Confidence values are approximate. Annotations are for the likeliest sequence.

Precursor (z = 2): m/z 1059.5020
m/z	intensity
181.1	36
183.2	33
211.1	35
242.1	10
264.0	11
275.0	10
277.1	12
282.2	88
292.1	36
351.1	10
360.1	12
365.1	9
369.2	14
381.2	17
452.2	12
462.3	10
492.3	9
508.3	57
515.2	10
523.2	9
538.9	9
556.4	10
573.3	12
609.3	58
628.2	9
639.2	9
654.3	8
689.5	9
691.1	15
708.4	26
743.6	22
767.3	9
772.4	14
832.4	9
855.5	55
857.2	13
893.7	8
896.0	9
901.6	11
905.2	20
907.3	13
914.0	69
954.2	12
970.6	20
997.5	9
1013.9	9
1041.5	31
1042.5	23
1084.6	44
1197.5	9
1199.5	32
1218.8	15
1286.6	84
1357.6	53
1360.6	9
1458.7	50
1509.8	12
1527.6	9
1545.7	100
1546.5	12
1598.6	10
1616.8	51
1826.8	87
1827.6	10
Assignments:
264.0: a2
275.0: b2-NH3
282.2: y2
292.1: b2
508.3: y4
573.3: b5
609.3: y5
708.4: y6
832.4: b8
855.5: y7
914.0: y17^2
970.6: y8
1084.6: y9
1199.5: y10
1286.6: y11
1357.6: y12
1458.7: y13
1509.8: b14
1527.6: y14-H2O
1545.7: y14
1546.5: y14 iso1
1616.8: y15
1826.8: y17
Ranking:
#1 YQPLASTASDNDFVTPEPR(+10) - confident, 99%
Molecular formula: C86[13C]6H138N20[15N]4O33
Share of listed intensity explained: 64%
Source protein: Condensin complex subunit 1 (NCAPD2, Q15021)
Residues: 1325-1343
Observed mass: 2116.989 Da

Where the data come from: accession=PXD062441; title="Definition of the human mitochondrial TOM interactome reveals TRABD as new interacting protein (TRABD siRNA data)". The material is from Homo sapiens. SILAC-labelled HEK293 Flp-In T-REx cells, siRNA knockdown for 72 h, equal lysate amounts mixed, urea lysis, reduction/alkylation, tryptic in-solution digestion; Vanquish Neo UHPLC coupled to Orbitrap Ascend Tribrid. Experimental condition: strain: HEK293 Flp-In T-REx; material: whole cell lysate; medium: SILAC DMEM high glucose with 10% dialyzed FBS; time: 72 h after siRNA transfection; silac mix: TRABD siRNA versus non-targeting siRNA. Digestion was done with trypsin. Instrument: Orbitrap Ascend (fragmentation by HCD). The fragment scans are low resolution (about ±0.5 m/z).